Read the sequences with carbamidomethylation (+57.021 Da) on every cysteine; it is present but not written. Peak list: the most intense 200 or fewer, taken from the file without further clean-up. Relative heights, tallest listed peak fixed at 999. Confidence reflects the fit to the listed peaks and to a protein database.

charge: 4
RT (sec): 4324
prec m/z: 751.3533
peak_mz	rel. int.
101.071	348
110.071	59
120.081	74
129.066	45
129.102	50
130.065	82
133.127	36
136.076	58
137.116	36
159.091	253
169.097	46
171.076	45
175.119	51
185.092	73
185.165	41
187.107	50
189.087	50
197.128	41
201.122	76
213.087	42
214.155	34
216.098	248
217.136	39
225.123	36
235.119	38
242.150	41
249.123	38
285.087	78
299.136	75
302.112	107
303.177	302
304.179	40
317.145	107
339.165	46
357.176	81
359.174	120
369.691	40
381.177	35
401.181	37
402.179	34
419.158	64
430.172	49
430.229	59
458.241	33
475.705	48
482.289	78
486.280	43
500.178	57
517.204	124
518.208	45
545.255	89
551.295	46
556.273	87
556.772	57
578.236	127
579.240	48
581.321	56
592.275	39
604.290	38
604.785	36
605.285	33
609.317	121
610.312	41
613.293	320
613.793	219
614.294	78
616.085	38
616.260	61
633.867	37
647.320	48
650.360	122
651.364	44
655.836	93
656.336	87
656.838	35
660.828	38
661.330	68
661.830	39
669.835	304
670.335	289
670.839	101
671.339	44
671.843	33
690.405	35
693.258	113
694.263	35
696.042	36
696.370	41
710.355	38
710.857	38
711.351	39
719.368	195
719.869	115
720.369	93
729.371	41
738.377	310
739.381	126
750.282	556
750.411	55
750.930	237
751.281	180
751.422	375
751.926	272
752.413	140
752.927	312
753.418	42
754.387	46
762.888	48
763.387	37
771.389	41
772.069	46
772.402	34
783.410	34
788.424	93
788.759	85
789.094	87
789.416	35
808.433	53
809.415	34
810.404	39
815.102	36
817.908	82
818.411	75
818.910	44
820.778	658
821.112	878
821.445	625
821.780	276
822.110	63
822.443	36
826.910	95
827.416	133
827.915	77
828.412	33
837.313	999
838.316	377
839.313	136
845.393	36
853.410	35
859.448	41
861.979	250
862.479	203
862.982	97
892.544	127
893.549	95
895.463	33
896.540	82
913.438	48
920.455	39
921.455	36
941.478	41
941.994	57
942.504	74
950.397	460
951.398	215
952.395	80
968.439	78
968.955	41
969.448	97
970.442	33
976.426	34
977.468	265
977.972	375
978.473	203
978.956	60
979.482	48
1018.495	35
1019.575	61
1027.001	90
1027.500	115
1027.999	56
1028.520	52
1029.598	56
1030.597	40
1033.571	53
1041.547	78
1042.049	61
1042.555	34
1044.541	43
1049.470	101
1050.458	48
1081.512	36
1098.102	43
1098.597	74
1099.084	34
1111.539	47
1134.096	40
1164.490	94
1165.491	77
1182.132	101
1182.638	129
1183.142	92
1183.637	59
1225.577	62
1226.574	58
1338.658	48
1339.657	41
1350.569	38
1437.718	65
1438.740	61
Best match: DGHKLVSASTDNIVSQWDVLSGDCDQR
Assignment confidence: 99%
PTMs: only the fixed ones; Mass error: +0.2 ppm; Bond coverage: 18 of 26; Neutral mass: 3001.384 Da; Stretches of unproven order: D1-L5, S7-A8, T10-D11, S21-G22, C24-D25
Peak labels: 101.071 -> imm Q | 110.071 -> imm H | 159.091 -> imm W | 169.097 -> VS-H2O internal | 171.076 -> ST-H2O internal | 175.119 -> y1 | 187.107 -> VS internal | 189.087 -> ST internal | 201.122 -> LS internal | 216.098 -> SQ internal | 302.112 -> WD internal | 303.177 -> y2 | 304.179 -> y2 isotope | 401.181 -> y3-NH3 | 402.179 -> SQW internal | 419.158 -> y7++ | 430.172 -> QWD internal | 475.705 -> y8++ | 517.204 -> SQWD internal | 518.208 -> SQWD internal isotope | 551.295 -> b5 | 556.273 -> b11++ | 556.772 -> b11++ isotope | 578.236 -> y4 | 579.240 -> y4 isotope | 604.290 -> b12-H2O++ | 613.293 -> b12++ | 613.793 -> b12++ isotope | 614.294 -> b12++ 2nd isotope | 650.360 -> b6 | 651.364 -> b6 isotope | 660.828 -> b13-H2O++ | 661.330 -> b13-NH3++ | 661.830 -> b13-NH3++ isotope | 669.835 -> b13++ | 670.335 -> b13++ isotope | 670.839 -> b13++ 2nd isotope | 671.339 -> b13++ 3rd isotope | 693.258 -> y5 | 694.263 -> y5 isotope | 710.355 -> b14-H2O++ | 710.857 -> b14-NH3++ | 719.368 -> b14++ | 719.869 -> b14++ isotope | 720.369 -> b14++ 2nd isotope | 762.888 -> b15++ | 763.387 -> b15++ isotope | 808.433 -> b8 | 817.908 -> b16-H2O++ | 818.411 -> b16-H2O++ isotope | 818.910 -> b16-H2O++ 2nd isotope | 826.910 -> b16++ | 827.416 -> b16++ isotope | 827.915 -> b16++ 2nd isotope | 828.412 -> b16++ 3rd isotope | 837.313 -> y7 | 838.316 -> y7 isotope | 839.313 -> y7 2nd isotope | 895.463 -> b9 | 950.397 -> y8 | 951.398 -> y8 isotope | 952.395 -> y8 2nd isotope | 968.955 -> b18-NH3++ | 977.468 -> b18++ | 977.972 -> b18++ isotope | 978.473 -> b18++ 2nd isotope | 1018.495 -> b19-NH3++ | 1027.001 -> b19++ | 1027.500 -> b19++ isotope | 1027.999 -> b19++ 2nd isotope | 1049.470 -> y9 | 1111.539 -> b11 | 1164.490 -> y10 | 1165.491 -> y10 isotope | 1225.577 -> b12 | 1226.574 -> b12 isotope | 1338.658 -> b13 | 1339.657 -> b13 isotope | 1350.569 -> y11 | 1437.718 -> b14

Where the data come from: The material is from Homo sapiens. Sample conditions: extract: whole proteome; method: triplex SILAC (light/medium/heavy), basic reversed-phase fractionation, Q Exactive; silac mix: light lenalidomide 1 uM, medium lenalidomide 10 uM, heavy DMSO; fraction: 08. The sample was digested using trypsin. Fragmentation: HCD.